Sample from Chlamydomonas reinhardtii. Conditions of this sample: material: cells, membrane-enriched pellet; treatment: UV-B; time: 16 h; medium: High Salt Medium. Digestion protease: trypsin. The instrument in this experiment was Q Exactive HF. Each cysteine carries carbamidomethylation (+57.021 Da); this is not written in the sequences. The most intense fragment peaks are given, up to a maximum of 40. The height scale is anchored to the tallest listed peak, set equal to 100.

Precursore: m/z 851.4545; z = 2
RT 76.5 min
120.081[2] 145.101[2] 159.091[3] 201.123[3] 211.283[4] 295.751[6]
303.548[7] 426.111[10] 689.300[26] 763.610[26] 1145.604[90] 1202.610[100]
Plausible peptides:
#1 SIIWGPSYLNADIPR [tentative]
Fragment annotation: {"imm(W)": 159.091, "b2": 201.123, "y10": 1145.604, "b11": 1202.610}